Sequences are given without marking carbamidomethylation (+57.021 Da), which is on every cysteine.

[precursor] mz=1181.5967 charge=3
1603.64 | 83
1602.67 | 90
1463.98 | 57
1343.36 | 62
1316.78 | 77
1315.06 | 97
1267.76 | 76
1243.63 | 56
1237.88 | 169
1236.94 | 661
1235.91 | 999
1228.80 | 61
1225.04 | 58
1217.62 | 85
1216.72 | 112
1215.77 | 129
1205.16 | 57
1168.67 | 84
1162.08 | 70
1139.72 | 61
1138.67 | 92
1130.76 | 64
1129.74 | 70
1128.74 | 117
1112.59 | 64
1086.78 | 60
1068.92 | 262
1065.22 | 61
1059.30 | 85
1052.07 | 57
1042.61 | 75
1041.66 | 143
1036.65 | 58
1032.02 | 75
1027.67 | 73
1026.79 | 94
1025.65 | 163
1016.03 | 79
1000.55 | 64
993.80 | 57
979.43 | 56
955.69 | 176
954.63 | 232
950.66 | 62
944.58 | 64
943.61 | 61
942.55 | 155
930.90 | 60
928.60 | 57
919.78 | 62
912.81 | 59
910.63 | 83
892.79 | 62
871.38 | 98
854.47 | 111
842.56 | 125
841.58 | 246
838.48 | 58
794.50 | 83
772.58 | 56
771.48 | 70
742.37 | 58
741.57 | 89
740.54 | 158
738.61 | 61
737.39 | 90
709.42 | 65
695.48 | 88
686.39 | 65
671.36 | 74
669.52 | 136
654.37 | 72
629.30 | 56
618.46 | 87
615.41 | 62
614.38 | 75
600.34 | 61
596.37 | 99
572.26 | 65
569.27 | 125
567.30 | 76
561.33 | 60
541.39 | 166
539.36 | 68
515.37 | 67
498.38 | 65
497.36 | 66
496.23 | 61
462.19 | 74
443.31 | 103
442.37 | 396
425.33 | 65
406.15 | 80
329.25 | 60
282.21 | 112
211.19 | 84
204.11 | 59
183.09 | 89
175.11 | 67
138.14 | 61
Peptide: AVENTVQEAVGQDEAVYM[Oxidation]EEVPLALTAQVPGLR, firm, 99%
Chemical formula: C153H248N40O54S | Precursor error: +2.0 ppm | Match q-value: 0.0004 | Precursor neutral mass: 3541.768 Da
Annotation: 175.11 [y1] | 442.37 [y4] | 541.39 [y5] | 669.52 [y6] | 740.54 [y7] | 841.58 [y8] | 954.63 [y9] | 1025.65 [y10] | 1138.67 [y11] | 1235.91 [y12] | 618.46 [y12^2] | 1463.98 [y14] | 515.37 [b5] | 614.38 [b6] | 871.38 [b8] | 942.55 [b9] | 1041.66 [b10] | 425.33 [y4-NH3] | 282.21 [b3-H2O] | 497.36 [b5-H2O] | 596.37 [b6-H2O] | 854.47 [b8-NH3] | 443.31 [y4 isotope] | 741.57 [y7 isotope] | 842.56 [y8 isotope] | 943.61 [b9 isotope] | 955.69 [y9 isotope] | 1026.79 [y10 isotope] | 1042.61 [b10 isotope] | 1139.72 [y11 isotope] | 1236.94 [y12 isotope]

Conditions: For digestion, trypsin was used. The instrument in this experiment was Orbitrap Eclipse. MS2 resolution: low (0.5 m/z tolerance).